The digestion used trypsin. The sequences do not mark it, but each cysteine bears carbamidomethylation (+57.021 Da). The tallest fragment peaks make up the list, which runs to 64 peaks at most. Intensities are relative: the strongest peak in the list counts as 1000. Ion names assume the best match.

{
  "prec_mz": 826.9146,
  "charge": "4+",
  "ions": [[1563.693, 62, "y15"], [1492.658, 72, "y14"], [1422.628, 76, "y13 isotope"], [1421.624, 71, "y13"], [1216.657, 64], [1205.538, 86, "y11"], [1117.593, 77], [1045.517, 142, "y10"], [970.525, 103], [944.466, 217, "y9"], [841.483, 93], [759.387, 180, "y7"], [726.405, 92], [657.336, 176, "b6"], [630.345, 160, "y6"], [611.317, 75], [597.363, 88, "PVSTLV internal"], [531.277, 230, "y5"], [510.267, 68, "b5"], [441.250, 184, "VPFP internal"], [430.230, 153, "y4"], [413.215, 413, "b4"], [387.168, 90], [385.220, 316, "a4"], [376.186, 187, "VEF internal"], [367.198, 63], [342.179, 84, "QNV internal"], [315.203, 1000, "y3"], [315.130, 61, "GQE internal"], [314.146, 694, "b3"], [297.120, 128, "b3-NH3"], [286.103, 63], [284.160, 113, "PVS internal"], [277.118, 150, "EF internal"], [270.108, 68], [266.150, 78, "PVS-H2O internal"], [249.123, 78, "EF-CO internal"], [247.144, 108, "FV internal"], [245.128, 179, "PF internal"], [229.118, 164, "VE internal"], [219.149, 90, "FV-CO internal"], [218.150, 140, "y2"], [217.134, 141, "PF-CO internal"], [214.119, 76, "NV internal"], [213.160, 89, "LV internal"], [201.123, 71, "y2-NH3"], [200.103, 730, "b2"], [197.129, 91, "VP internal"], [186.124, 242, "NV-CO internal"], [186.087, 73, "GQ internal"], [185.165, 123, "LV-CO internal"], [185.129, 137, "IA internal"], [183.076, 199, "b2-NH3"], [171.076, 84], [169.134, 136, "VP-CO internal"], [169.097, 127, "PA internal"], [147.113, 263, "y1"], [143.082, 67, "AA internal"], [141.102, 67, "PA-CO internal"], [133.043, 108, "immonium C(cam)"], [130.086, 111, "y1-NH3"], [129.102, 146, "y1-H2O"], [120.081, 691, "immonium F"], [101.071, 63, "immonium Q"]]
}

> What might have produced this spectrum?
  AQNVPFPVSTLVEFVIAATDCTGQEVTDPAK 99%

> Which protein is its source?
Alpha-2-HS-glycoprotein (Ahsg, P24090), residues 188 to 218.

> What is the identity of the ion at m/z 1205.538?
The ion y11 accounts for m/z 1205.538: the last 11 residues (CTGQEVTDPAK), charge 1+.

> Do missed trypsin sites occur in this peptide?
There are none.